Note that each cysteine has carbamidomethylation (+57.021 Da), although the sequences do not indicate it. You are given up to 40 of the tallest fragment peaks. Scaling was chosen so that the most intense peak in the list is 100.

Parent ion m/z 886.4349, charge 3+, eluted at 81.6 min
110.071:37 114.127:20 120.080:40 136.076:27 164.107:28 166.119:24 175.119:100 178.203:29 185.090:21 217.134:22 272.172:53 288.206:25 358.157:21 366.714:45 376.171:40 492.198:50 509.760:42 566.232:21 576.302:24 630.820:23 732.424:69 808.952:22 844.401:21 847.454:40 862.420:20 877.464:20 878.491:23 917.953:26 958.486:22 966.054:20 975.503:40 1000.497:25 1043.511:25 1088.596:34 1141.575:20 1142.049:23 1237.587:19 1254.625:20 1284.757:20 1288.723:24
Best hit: MPFPVNHGASSEDSLLQDAAK[+28.0313]VCR
Certainty: very weak
Observed mass: 2656.283 Da
Fragment ions: 110.071: imm H; 120.080: imm F; 175.119: y1; 358.157: b3-H2O; 366.714: y6++; 376.171: b3; 732.424: y6; 847.454: y7; 862.420: b8-H2O; 917.953: y17++; 958.486: y8-NH3; 975.503: y8; 1043.511: y19++; 1088.596: y9; 1141.575: y21++; 1254.625: y23-H2O++; 1288.723: y11

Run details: The specimen is from Mus musculus. RIPA lysates, acetone precipitation, reduction/alkylation, light/heavy formaldehyde dimethylation, 1:1 mixing, trypsin digestion, polyglycerol-aldehyde negative selection of N-terminal peptides (TAILS), SDB-RPS desalting, fractionation, LC-MS/MS on LTQ-Orbitrap. Sample conditions: strain: C57BL/6; material: primary cortical neurons (embryonic, 7 days in vitro); medium: neurobasal medium with B27; extract: N-terminal peptide enrichment (TAILS); fraction: fraction 2. enzyme=trypsin. Fragmentation by HCD; spectra measured on LTQ Orbitrap.